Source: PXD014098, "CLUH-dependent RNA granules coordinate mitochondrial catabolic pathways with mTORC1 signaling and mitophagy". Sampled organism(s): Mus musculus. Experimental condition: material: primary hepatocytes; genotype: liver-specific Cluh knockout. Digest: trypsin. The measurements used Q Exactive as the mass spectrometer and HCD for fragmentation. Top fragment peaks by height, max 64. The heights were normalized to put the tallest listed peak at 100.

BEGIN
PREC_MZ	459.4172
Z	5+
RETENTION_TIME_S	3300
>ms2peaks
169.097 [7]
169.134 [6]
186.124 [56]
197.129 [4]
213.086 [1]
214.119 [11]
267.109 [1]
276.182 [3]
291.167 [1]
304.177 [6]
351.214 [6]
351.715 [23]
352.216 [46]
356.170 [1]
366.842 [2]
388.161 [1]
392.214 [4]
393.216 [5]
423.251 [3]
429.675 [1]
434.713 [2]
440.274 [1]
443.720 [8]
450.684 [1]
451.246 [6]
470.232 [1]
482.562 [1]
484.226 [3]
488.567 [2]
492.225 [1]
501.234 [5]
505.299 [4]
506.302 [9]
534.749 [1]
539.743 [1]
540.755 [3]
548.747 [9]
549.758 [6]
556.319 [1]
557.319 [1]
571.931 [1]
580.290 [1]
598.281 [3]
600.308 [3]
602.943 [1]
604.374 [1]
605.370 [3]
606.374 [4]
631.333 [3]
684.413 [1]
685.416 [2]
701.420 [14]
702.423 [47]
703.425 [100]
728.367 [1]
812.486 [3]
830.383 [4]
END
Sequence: RFFESYHEVPDGTQC[+57.0215]HRK
Probability correct: 0.99
Next best: none
Formula: C100H145N31O30S
Monoisotopic mass: 2292.0494 Da
Error: +0.1 ppm
Explained intensity: 17%
Bonds covered: 12 of 17
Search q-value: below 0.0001
From protein: NADH dehydrogenase [ubiquinone] 1 alpha subcomplex subunit 11 (Ndufa11, Q9D8B4)
Protein's organism: Mus musculus
Observed mass: 2292.050 Da
Ion assignments:
* 276.182 = a_2
* 304.177 = b_2
* 356.170 = y_5-NH3++
* 366.842 = y_9+++
* 423.251 = a_3
* 434.713 = y_7-H2O++
* 440.274 = y_3
* 443.720 = y_7++
* 451.246 = b_3
* 484.226 = b_7++
* 488.567 = y_12+++
* 492.225 = y_8-H2O++
* 501.234 = y_8++
* 539.743 = b_8-H2O++
* 540.755 = y_9-H2O++
* 548.747 = b_8++
* 549.758 = y_9++
* 571.931 = y_14+++
* 580.290 = b_4
* 598.281 = b_9++
* 600.308 = y_4
* 728.367 = y_5
* 830.383 = b_6